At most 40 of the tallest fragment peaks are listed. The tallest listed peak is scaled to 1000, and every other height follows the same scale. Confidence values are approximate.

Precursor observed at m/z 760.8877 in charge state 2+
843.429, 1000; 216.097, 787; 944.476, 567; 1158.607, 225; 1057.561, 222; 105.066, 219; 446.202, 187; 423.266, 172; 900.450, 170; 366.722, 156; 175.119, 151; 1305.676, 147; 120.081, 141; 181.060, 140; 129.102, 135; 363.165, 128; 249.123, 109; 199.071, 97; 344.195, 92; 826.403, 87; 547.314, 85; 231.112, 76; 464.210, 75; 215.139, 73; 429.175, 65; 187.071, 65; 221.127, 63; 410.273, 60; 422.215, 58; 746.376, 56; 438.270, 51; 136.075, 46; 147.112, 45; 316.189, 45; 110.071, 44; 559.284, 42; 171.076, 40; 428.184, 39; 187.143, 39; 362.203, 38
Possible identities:
1. SQFTITPGSE(cam)QIR (0.70)
Peaks accounted for:
843.429, 1000 <y7>; 216.097, 787 <b2>; 944.476, 567 <y8>; 1158.607, 225 <y10>; 1057.561, 222 <y9>; 105.066, 219 <?>; 446.202, 187 <b4-18>; 423.266, 172 <?>; 900.450, 170 <?>; 366.722, 156 <?>; 175.119, 151 <y1>; 1305.676, 147 <y11>; 120.081, 141 <immonium F>; 181.060, 140 <?>; 129.102, 135 <?>; 363.165, 128 <b3>; 249.123, 109 <int(FT)>; 199.071, 97 <b2-17>; 344.195, 92 <?>; 826.403, 87 <y7-17>; 547.314, 85 <?>; 231.112, 76 <int(FT-18)>; 464.210, 75 <b4>; 215.139, 73 <int(TI)>; 429.175, 65 <?>; 187.071, 65 <?>; 221.127, 63 <int(FT-28)>; 410.273, 60 <?>; 422.215, 58 <y7^2+>; 746.376, 56 <y6>; 438.270, 51 <?>; 136.075, 46 <?>; 147.112, 45 <?>; 316.189, 45 <?>; 110.071, 44 <?>; 559.284, 42 <b5-18>; 171.076, 40 <?>; 428.184, 39 <?>; 187.143, 39 <int(TI-28)>; 362.203, 38 <?>

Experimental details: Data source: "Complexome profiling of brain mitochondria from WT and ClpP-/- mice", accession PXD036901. This sample is of Mus musculus origin. Conditions of this sample: run type: fraction series; material: brain mitochondria; genotype: Clpp knockout; extract: digitonin-solubilised mitochondrial complexes. Digestion enzyme: trypsin. Instrument = Q Exactive; fragmentation = HCD.